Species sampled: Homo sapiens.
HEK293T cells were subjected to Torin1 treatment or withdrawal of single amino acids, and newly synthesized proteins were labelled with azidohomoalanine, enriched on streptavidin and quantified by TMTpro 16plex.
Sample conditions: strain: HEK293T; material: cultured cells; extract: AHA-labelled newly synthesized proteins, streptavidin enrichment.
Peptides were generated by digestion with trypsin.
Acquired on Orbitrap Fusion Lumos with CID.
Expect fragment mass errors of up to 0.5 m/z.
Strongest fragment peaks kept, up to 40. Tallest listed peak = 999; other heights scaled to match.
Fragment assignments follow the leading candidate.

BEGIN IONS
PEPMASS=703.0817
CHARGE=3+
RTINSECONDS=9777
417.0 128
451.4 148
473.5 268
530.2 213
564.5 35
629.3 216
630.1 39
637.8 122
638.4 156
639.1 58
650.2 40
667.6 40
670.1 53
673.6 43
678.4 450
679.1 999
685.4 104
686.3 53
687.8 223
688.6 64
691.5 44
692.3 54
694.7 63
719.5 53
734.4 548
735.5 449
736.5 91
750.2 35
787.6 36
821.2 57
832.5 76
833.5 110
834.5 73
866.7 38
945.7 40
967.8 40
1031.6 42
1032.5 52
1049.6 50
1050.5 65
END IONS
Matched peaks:
451.4 → y3
734.4 → y5
833.5 → y6
1049.6 → y8
866.7 → y14++
719.5 → b4
832.5 → b5
417.0 → b5++
945.7 → b6
473.5 → b6++
530.2 → b7++
637.8 → b9++
687.8 → b10++
1031.6 → y8-H2O
1032.5 → y8-NH3
678.4 → b10-H2O++
834.5 → y6 isotope
Candidate sequences:
- (tmtpro)-AFPVLLLDTVPWYLR	0.99
PTMs: a TMTpro tag on the N-terminus
Matched intensity: 48%
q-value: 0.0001
Protein match: GPI-anchor transamidase component PIGT (PIGT, Q969N2)
Residues: 380-394
Taxon: Homo sapiens